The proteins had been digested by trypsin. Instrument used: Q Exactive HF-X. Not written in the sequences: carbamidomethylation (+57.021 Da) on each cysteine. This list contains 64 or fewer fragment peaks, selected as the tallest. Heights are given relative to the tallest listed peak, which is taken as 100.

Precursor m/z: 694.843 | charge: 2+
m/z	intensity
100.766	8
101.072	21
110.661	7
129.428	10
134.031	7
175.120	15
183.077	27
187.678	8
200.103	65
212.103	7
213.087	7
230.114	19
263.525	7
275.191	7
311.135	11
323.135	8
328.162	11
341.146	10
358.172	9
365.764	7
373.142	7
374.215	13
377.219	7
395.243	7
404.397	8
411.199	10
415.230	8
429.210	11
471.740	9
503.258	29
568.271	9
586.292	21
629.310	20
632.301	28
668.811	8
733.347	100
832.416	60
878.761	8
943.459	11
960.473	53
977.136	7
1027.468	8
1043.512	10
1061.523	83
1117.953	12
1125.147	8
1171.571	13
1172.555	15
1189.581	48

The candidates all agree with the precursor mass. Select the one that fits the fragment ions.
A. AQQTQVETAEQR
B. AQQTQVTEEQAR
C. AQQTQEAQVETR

B

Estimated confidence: 0.99
Peak labels: 101.072: immonium Q | 175.120: y1 | 183.077: b2-NH3 | 200.103: b2 | 212.103: internal QT-H2O | 230.114: internal QT | 311.135: b3-NH3 | 328.162: b3 | 358.172: y6-H2O(2+) | 374.215: y3 | 411.199: b4-H2O | 429.210: b4 | 471.740: y8-H2O(2+) | 503.258: y4 | 586.292: y10-H2O(2+) | 632.301: y5 | 733.347: y6 | 832.416: y7 | 960.473: y8 | 1043.512: y9-H2O | 1061.523: y9 | 1171.571: y10-H2O | 1172.555: y10-NH3 | 1189.581: y10